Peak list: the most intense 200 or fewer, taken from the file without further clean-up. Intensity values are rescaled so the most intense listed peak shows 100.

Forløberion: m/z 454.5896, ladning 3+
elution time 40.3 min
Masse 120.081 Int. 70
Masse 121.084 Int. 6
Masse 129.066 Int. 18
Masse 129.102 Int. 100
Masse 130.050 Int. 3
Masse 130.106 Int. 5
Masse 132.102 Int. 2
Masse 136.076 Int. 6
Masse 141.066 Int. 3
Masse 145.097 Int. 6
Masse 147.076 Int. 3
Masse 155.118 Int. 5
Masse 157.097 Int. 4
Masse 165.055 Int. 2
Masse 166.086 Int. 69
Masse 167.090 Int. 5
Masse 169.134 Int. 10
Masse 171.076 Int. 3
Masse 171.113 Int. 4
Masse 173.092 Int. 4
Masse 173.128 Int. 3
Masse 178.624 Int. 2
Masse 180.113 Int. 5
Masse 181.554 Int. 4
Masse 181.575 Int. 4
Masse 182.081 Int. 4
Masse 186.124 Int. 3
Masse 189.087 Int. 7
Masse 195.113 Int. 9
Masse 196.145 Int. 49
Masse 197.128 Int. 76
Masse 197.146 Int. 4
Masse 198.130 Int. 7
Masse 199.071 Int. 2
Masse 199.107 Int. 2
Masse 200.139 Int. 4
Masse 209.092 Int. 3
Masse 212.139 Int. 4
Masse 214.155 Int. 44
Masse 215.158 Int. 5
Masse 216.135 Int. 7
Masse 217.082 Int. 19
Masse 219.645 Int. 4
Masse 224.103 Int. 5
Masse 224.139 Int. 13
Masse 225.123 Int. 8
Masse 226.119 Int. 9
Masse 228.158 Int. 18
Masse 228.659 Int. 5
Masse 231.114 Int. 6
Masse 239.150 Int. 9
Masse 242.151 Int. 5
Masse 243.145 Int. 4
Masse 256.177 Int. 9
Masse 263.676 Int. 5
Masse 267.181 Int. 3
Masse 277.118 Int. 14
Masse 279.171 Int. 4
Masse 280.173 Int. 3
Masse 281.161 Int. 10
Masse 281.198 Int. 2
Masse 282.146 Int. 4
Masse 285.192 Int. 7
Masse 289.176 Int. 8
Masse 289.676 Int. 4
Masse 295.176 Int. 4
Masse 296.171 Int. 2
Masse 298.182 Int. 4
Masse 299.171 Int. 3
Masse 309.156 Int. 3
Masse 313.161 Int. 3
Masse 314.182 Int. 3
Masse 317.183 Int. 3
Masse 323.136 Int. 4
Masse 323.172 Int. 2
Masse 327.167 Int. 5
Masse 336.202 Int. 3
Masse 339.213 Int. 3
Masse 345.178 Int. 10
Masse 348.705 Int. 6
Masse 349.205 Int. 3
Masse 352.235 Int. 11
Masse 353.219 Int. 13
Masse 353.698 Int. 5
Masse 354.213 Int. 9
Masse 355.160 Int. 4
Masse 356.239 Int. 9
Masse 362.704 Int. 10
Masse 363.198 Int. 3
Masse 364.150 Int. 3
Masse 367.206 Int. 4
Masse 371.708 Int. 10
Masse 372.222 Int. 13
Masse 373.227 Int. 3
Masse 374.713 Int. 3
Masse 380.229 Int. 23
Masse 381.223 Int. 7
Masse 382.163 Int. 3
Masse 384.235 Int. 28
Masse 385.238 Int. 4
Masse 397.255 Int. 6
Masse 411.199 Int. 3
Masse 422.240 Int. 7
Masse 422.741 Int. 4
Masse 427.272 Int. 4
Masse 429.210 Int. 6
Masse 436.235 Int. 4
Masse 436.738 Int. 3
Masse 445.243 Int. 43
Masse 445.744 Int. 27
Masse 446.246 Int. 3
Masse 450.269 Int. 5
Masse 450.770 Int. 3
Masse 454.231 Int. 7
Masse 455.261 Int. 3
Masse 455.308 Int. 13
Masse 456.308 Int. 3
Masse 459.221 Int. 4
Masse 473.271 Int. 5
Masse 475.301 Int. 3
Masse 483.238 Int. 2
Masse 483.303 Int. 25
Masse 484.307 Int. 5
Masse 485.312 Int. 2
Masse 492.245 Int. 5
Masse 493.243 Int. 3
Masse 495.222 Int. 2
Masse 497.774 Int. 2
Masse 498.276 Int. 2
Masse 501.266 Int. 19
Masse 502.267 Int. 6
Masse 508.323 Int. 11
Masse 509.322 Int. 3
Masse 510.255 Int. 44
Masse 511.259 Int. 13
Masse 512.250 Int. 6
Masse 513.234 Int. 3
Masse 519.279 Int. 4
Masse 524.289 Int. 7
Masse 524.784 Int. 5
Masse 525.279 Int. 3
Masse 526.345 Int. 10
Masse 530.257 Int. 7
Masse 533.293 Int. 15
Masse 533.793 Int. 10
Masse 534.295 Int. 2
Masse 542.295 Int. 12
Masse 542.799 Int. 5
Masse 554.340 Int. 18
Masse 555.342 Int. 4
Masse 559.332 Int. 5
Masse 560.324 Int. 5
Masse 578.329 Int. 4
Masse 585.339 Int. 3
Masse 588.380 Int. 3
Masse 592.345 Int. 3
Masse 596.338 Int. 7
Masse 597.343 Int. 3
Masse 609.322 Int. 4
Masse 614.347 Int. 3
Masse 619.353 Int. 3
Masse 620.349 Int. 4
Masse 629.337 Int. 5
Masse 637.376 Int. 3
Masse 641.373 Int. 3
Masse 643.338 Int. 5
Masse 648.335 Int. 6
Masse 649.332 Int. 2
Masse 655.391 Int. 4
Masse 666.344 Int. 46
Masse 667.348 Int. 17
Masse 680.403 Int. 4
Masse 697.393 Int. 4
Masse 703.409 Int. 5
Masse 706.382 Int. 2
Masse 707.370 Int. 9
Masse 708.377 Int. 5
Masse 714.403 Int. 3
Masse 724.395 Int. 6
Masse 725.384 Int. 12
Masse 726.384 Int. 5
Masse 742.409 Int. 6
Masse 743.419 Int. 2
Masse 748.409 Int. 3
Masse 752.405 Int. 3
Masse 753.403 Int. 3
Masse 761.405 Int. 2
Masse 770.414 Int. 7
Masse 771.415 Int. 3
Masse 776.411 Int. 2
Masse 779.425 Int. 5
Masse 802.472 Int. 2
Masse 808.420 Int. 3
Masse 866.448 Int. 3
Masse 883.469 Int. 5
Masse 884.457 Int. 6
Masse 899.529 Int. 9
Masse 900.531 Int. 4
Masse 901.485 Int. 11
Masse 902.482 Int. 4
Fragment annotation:
120.081	b2-NH3^2+
166.086	y1
167.090	y1 13C
239.150	b2-NH3
256.177	b2
279.171	y2
299.171	QVA internal
314.182	NKA internal
356.239	a3
367.206	b3-NH3
384.235	b3
385.238	b3 13C
429.210	DNKA internal
455.308	a4
456.308	a4 13C
459.221	TDNK internal
483.303	b4
484.307	b4 13C
485.312	b4 13C2
497.774	b9-H2O^2+
498.276	b9-H2O^2+ 13C
526.345	a5
533.293	b10-H2O^2+
533.793	b10-H2O^2+ 13C
534.295	b10-H2O^2+ 13C2
542.295	b10^2+
542.799	b10^2+ 13C
554.340	b5
555.342	b5 13C
592.345	y5
637.376	b6-H2O
655.391	b6
707.370	y6
708.377	y6 13C
752.405	b7-H2O
753.403	b7-H2O 13C
770.414	b7
771.415	b7 13C
808.420	y7
866.448	b8-H2O
884.457	b8
Plausible peptides:
- VRQVATDNKALF (high)
Molecular formula: C60H100N18O18 | Precursor mass error: +0.5 ppm | Matched intensity: 24% | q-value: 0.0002 | Source protein: Rho guanine nucleotide exchange factor 12 (ARHGEF12, Q9NZN5) | Taxon: Homo sapiens | Observed mass: 1360.747 Da

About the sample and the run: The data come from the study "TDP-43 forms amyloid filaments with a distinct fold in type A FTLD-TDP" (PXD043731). Source organism: Homo sapiens. Digestion was done with chymotrypsin. MS2 spectra: HCD, acquired on Orbitrap Eclipse.